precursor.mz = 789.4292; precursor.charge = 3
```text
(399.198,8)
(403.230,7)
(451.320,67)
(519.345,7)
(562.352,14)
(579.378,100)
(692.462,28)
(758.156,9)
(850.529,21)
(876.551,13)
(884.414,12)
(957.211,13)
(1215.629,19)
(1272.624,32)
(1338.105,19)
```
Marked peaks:
y2 579.378
y1 451.320
b11 1272.624
y3 692.462
y5 850.529
y2-NH3 562.352
b8 884.414
b4 399.198
Candidate peptides:
1) NGQVELNEFLQLMSAIQK[+304.2071] - 0.90
Modifications: a TMTpro tag on K18 | Calculated mass: 2365.2636 Da | Explained intensity: 77% | Backbone bonds with an ion: 7 of 17 | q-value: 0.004 | Neutral mass: 2365.266 Da | Stretches of unproven order: N1-V4, E5-E8, F9-Q11, L12-M13, S14-A15

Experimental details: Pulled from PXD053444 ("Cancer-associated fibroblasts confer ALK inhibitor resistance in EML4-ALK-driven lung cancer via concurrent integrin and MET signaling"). Organism of origin: Homo sapiens. Sample details: run type: fraction series; extract: whole proteome (no phospho-enrichment); tmt channels: vehicle (DMSO) or ALK inhibitor (AL1), monoculture or coculture with fibroblasts, 4 replicates each; fraction: 18. The peptides come from proteins digested with trypsin. Instrument = Q Exactive.